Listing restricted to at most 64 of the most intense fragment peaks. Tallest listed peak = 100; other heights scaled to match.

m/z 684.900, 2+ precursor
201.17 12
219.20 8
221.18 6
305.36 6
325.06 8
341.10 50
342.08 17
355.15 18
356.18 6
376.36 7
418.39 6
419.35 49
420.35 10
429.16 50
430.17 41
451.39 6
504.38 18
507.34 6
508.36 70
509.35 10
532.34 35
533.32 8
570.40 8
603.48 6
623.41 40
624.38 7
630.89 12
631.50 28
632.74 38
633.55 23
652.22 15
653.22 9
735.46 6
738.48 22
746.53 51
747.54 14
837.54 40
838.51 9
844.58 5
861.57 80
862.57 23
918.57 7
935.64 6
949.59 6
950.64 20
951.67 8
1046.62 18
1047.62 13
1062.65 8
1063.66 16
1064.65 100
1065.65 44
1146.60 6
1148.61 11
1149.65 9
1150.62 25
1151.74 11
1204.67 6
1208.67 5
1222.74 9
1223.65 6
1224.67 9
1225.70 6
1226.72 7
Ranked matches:
1. (itraq8)-NIVDDGK(itraq8): confident
Modified residues: an iTRAQ 8-plex tag on the N-terminus and an iTRAQ 8-plex tag on K7
Intensity explained: 46%
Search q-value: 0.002
Source protein: tRNA (adenine(58)-N(1))-methyltransferase non-catalytic subunit TRM6 (Trmt6, A6HQH3)
Neutral mass: 1367.785 Da
What each peak is:
201.17 12 none
219.20 8 none
221.18 6 none
305.36 6 none
325.06 8 none
341.10 50 none
342.08 17 none
355.15 18 none
356.18 6 none
376.36 7 none
418.39 6 none
419.35 49 b(1)
420.35 10 b(1) iso1
429.16 50 none
430.17 41 none
451.39 6 y(1)
504.38 18 a(2)
507.34 6 none
508.36 70 y(2)
509.35 10 y(2) iso1
532.34 35 b(2)
533.32 8 b(2) iso1
570.40 8 none
603.48 6 a(3)
623.41 40 y(3)
624.38 7 y(3) iso1
630.89 12 none
631.50 28 b(3)
632.74 38 none
633.55 23 none
652.22 15 none
653.22 9 none
735.46 6 none
738.48 22 y(4)
746.53 51 b(4)
747.54 14 b(4) iso1
837.54 40 y(5)
838.51 9 y(5) iso1
844.58 5 b(5)-NH3
861.57 80 b(5)
862.57 23 b(5) iso1
918.57 7 b(6)
935.64 6 none
949.59 6 none
950.64 20 y(6)
951.67 8 y(6) iso1
1046.62 18 none
1047.62 13 none
1062.65 8 none
1063.66 16 none
1064.65 100 none
1065.65 44 none
1146.60 6 none
1148.61 11 none
1149.65 9 none
1150.62 25 none
1151.74 11 none
1204.67 6 none
1208.67 5 none
1222.74 9 none
1223.65 6 none
1224.67 9 none
1225.70 6 none
1226.72 7 none

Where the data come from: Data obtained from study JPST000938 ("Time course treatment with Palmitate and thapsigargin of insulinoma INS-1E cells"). In terms of species, the sample is from Rattus rattus. The sample: material: INS-1E insulinoma cells; strain: INS-1E. enzyme=trypsin. Fragmentation was carried out by CID, with LTQ Orbitrap Velos as the instrument. MS2 resolution: low (0.5 m/z tolerance).